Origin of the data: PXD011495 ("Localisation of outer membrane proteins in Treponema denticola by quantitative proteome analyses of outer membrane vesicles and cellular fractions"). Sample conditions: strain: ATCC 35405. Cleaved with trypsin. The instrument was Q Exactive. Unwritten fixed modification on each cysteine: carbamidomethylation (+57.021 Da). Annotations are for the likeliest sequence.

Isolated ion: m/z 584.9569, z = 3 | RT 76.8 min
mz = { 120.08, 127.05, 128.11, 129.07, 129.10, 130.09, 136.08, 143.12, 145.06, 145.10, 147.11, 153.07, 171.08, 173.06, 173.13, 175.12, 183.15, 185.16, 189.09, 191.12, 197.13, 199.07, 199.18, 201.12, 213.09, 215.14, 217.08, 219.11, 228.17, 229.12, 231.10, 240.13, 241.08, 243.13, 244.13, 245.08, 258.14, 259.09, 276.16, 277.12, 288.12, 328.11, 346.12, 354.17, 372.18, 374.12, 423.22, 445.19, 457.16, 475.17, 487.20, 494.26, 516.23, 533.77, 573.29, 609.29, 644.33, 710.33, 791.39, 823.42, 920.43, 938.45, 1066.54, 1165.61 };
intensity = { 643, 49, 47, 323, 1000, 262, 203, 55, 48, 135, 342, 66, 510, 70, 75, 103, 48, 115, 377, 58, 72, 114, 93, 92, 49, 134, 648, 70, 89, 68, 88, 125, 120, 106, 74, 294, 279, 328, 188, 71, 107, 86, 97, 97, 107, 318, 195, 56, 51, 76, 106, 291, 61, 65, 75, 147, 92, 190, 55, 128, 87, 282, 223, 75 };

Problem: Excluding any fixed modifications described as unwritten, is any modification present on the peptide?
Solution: No, none.

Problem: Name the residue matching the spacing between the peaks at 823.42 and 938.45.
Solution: It works out to 115.03, which fits aspartate (D) (residue mass 115.03).

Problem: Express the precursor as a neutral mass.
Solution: The calculation (m/z − 1.00728) × 3 returns 1751.849 Da.

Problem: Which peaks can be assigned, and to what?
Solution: y(1) = 147.11, y(2) = 276.16, y(3) = 423.22, y(4) = 494.26, y(5) = 609.29, y(6) = 710.33, y(7) = 823.42, y(8) = 938.45, y(9) = 1066.54, y(9)(2+) = 533.77, y(10) = 1165.61, b(2) = 217.08, b(3) = 346.12, b(4) = 475.17, y(1)-18 = 129.10, y(1)-17 = 130.09, y(2)-18 = 258.14, y(8)-18 = 920.43, b(2)-18 = 199.07, b(3)-18 = 328.11, b(4)-18 = 457.16, a(2) = 189.09, int(AF-28) = 191.12, int(LT-18) = 197.13, int(DL-28) = 201.12, int(LT) = 215.14, int(AF) = 219.11, int(VK) = 228.17, int(DL) = 229.12, int(EE-28) = 231.10, int(EE-18) = 241.08, int(EL) = 243.13, int(KD) = 244.13, int(DE) = 245.08, int(EE) = 259.09, int(FE) = 277.12, int(TDA) = 288.12, int(EEL-18) = 354.17, int(EEL) = 372.18, int(DEE) = 374.12, int(DLTD) = 445.19, int(DEEL) = 487.20, imm(F) = 120.08

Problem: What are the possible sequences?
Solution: TDEELVKDLTDAFEK (confident)

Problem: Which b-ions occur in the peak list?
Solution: b2, b3 and b4.

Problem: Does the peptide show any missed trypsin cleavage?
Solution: 1, after K7.

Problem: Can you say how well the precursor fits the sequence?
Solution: The m/z should be 584.9561 in theory, so the error is +1.3 ppm.

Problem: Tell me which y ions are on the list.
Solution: y1, y2, y3, y4, y5, y6, y7, y8, y9 and y10.